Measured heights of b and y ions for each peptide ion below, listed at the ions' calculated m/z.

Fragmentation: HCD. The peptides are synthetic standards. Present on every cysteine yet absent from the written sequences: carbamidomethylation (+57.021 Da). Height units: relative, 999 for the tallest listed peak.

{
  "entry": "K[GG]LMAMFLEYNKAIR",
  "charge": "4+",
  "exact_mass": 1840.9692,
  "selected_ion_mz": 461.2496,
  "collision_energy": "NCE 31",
  "mz": [175.1190, 288.2030, 301.1927, 356.2292, 359.2401, 382.7243, 385.2170, 447.2456, 487.2697, 487.3351, 503.7876, 558.3068, 577.3218, 601.3780, 642.8421, 678.3607, 689.3473, 743.8809, 764.4413, 836.4157, 893.4839, 1006.5680, 1153.6365],
  "h": [160, 70, 30, 320, 180, 160, 20, 350, 300, 110, 759, 450, 999, 250, 360, 370, 200, 80, 490, 40, 559, 230, 80],
  "label": ["y1+", "y2+", "y5++", "b2+", "y3+", "y6++", "y9+++", "y7++", "b3+", "y4+", "y8++", "b4+", "y9++", "y5+", "y10++", "y11++", "b5+", "y12++", "y6+", "b6+", "y7+", "y8+", "y9+"]
}

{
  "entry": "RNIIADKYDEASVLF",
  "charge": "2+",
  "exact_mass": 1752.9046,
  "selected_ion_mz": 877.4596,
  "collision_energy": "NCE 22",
  "mz": [279.1703, 384.2354, 497.3195, 568.3566, 609.8093, 645.3279, 665.3505, 683.3835, 688.8439, 738.3781, 794.9201, 811.4785, 974.5418, 1071.5356, 1089.5687, 1218.6113, 1257.5997, 1289.6484],
  "h": [60, 40, 140, 90, 30, 80, 40, 130, 120, 779, 999, 50, 30, 60, 80, 30, 30, 40],
  "label": ["y2+", "b3+", "b4+", "b5+", "b10++", "b11++", "y6+", "b6+", "b12++", "b13++", "b14++", "b7+", "b8+", "y9+", "b9+", "b10+", "y11+", "b11+"]
}

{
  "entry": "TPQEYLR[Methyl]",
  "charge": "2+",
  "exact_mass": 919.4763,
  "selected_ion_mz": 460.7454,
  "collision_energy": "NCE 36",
  "mz": [189.1346, 199.1077, 302.2187, 327.1663, 361.6952, 410.2216, 456.2089, 465.2820, 594.3246, 722.3832, 732.3563, 819.4359],
  "h": [519, 110, 200, 30, 10, 390, 10, 480, 889, 999, 20, 120],
  "label": ["y1+", "b2+", "y2+", "b3+", "y5++", "y6++", "b4+", "y3+", "y4+", "y5+", "b6+", "y6+"]
}

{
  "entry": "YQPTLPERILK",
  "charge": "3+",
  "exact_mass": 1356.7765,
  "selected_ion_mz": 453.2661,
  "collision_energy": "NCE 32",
  "mz": [147.1128, 187.1441, 260.1969, 292.1292, 378.2423, 434.7844, 485.3082, 529.3820, 533.8346, 658.4246, 755.4774, 868.5615, 969.6091],
  "h": [80, 60, 30, 220, 180, 80, 20, 30, 330, 30, 999, 280, 270],
  "label": ["y1+", "y3++", "y2+", "b2+", "y6++", "y7++", "y8++", "y4+", "y9++", "y5+", "y6+", "y7+", "y8+"]
}

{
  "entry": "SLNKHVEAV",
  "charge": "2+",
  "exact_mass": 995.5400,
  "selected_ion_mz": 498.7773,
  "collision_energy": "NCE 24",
  "mz": [118.0863, 189.1234, 201.1234, 315.1663, 318.1660, 340.1979, 398.7192, 404.7192, 417.2344, 440.2378, 443.2613, 455.2613, 554.2933, 580.3202, 679.3886, 682.3882, 796.4312, 808.4312, 879.4683],
  "h": [80, 230, 190, 20, 60, 30, 140, 539, 40, 999, 30, 70, 60, 80, 290, 50, 360, 270, 100],
  "label": ["y1+", "y2+", "b2+", "b3+", "y3+", "b6++", "y7++", "b7++", "y4+", "b8++", "b4+", "y8++", "y5+", "b5+", "b6+", "y6+", "y7+", "b7+", "b8+"]
}

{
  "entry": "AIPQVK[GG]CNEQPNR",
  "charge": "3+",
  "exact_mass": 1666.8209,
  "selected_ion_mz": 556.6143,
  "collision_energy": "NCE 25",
  "mz": [175.1190, 185.1284, 193.6110, 386.2146, 514.2732, 580.2673, 629.8015, 643.3158, 693.8307, 742.3572, 757.3588, 917.3894, 1159.5272, 1258.5957],
  "h": [10, 100, 10, 290, 100, 40, 70, 40, 20, 999, 20, 20, 10, 20],
  "label": ["y1+", "b2+", "y3++", "y3+", "y4+", "y8++", "y9++", "y5+", "y10++", "y11++", "y6+", "y7+", "y8+", "y9+"]
}

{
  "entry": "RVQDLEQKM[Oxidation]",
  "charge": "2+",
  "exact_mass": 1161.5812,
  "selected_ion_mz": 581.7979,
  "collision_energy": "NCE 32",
  "mz": [166.0532, 256.1768, 294.1482, 371.1981, 384.2354, 422.2068, 499.2623, 551.2494, 612.3464, 664.3334, 741.3890, 869.4476, 907.4189, 997.5425],
  "h": [300, 30, 300, 40, 80, 60, 589, 20, 330, 50, 999, 879, 20, 300],
  "label": ["y1+", "b2+", "y2+", "b6++", "b3+", "y3+", "b4+", "y4+", "b5+", "y5+", "b6+", "b7+", "y7+", "b8+"]
}

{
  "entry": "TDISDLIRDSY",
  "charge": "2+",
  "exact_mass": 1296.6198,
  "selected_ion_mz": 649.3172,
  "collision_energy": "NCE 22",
  "mz": [182.0812, 217.0819, 269.1132, 330.1660, 384.1401, 417.1980, 515.2642, 532.2249, 540.2413, 541.2798, 558.7802, 598.7933, 645.3090, 653.3253, 758.3931, 766.4094, 881.4363, 914.4942, 968.4683, 1029.5211, 1081.5524, 1116.5531, 1196.5793],
  "h": [160, 450, 80, 320, 60, 130, 50, 140, 500, 300, 200, 20, 230, 410, 130, 210, 350, 120, 999, 80, 320, 140, 40],
  "label": ["y1+", "b2+", "y2+", "b3+", "y3+", "b4+", "b9++", "b5+", "y4+", "y9++", "b10++", "y10++", "b6+", "y5+", "b7+", "y6+", "y7+", "b8+", "y8+", "b9+", "y9+", "b10+", "y10+"]
}

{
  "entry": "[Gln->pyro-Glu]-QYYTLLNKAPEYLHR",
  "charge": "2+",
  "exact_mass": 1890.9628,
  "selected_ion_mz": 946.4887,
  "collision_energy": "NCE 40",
  "mz": [175.1190, 275.1026, 312.1779, 425.2619, 438.1660, 504.2635, 539.2136, 588.3253, 652.2977, 717.3679, 814.4206, 885.4577, 1013.5527, 1078.5568, 1127.5956, 1240.6797, 1353.7638, 1454.8114],
  "h": [889, 110, 280, 150, 669, 40, 999, 450, 40, 50, 839, 509, 230, 20, 370, 230, 70, 30],
  "label": ["y1+", "b2+", "y2+", "y3+", "b3+", "b8++", "b4+", "y4+", "b5+", "y5+", "y6+", "y7+", "y8+", "b9+", "y9+", "y10+", "y11+", "y12+"]
}